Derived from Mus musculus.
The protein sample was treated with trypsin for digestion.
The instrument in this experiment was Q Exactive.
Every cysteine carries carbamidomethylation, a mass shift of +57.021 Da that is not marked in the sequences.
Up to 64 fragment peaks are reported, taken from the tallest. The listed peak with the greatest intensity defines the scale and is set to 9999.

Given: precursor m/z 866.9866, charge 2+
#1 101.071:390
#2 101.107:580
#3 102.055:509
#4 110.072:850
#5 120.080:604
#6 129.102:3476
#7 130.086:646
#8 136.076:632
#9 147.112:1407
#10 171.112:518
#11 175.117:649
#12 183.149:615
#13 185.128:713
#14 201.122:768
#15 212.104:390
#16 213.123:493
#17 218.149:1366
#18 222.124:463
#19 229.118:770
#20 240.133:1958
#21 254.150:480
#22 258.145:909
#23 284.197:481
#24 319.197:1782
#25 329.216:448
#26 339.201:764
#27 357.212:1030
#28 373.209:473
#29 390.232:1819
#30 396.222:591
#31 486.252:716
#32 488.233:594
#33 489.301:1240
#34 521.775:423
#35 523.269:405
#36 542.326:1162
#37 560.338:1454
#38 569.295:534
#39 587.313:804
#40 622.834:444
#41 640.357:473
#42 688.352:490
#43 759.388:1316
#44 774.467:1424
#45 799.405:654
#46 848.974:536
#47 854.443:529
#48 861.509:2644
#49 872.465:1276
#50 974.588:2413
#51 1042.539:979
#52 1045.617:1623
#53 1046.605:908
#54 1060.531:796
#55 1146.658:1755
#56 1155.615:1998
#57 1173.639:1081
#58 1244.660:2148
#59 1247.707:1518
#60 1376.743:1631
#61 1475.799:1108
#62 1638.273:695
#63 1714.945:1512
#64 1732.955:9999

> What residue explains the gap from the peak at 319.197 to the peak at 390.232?
Gap 71.035: alanine (A), residue mass 71.037.

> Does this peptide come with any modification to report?
No modification to report.

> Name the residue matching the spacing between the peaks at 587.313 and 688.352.
Between the peaks lies a gap of 101.039, matching threonine (T), for which the residue mass is 101.048.

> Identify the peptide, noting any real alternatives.
KEVETTALSTIAVATAK (confidence 0.99)

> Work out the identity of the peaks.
{"101.107": "a1", "102.055": "imm(E)", "129.102": "y1-18", "130.086": "y1-17", "147.112": "y1", "171.112": "int. AV", "185.128": "int. AL", "201.122": "y2-17", "218.149": "y2", "229.118": "int. EV", "240.133": "b2-18", "258.145": "b2", "284.197": "int. IAV", "319.197": "y3", "329.216": "a3", "339.201": "b3-18", "357.212": "b3", "373.209": "y4-17", "390.232": "y4", "486.252": "b4", "489.301": "y5", "521.775": "b10-18(2+)", "542.326": "y6-18", "560.338": "y6", "569.295": "b5-18", "587.313": "b5", "622.834": "b12(2+)", "688.352": "b6", "759.388": "b7", "774.467": "y8", "861.509": "y9", "872.465": "b8", "974.588": "y10", "1042.539": "b10-18", "1045.617": "y11", "1146.658": "y12", "1155.615": "b11-18", "1173.639": "b11", "1244.660": "b12", "1247.707": "y13", "1376.743": "y14", "1732.955": "precursor"}

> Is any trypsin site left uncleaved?
Missed after K1; count 1.

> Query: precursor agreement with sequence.
The computed m/z is 866.9882; the error is therefore -1.8 ppm.

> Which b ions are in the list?
b2, b3, b4, b5, b6, b7, b8, b11 and b12.